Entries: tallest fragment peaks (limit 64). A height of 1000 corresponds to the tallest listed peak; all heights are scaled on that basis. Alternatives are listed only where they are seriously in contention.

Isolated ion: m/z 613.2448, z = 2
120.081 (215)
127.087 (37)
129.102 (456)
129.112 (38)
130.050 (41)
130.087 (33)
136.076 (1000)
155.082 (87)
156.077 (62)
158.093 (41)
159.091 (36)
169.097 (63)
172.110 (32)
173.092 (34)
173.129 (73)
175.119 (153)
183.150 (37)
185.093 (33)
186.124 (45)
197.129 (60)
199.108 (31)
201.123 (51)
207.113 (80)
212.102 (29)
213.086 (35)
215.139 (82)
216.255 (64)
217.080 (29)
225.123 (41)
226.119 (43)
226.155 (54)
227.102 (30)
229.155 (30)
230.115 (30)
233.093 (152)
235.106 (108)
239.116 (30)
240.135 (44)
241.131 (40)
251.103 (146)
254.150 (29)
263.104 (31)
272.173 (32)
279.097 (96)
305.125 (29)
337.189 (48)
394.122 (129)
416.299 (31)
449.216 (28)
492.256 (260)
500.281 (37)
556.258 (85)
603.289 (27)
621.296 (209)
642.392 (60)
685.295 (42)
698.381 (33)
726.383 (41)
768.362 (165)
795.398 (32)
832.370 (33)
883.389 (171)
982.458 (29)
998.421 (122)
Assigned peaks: {"y1 +R": 175.119, "y4 +SFM[+15.9949]": 556.258, "y5 +E": 685.295, "y6 +F": 832.370, "b2 +YD": 279.097, "b3 +D": 394.122, "y1-NH3": 158.093, "y2-NH3": 305.125, "y4-CH4SO": 492.256, "y5-CH4SO": 621.296, "y6-CH4SO": 768.362, "y7-CH4SO": 883.389, "y8-CH4SO": 998.421, "a2": 251.103, "imm(F)": 120.081, "imm(R)": 129.112, "imm(Y)": 136.076}
Proposed sequence: YDDFESFM[+15.9949]R
ID confidence: firm, 99%
Formula: C54H72N12O19S
Precursor error: -0.6 ppm
Explained intensity: 53%
Backbone bonds with an ion: 5 of 8
Measured neutral mass: 1224.475 Da
Residues whose order the peaks leave open: Y1-D2, S6-M8

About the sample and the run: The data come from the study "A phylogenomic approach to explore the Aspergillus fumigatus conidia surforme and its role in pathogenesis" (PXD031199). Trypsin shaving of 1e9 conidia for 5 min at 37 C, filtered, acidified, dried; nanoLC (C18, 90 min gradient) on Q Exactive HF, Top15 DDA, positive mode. Conditions of this sample: material: conidial surface peptides (trypsin shaving); medium: potato dextrose agar. Peptides were produced with trypsin as the protease. These spectra were measured on Q Exactive HF.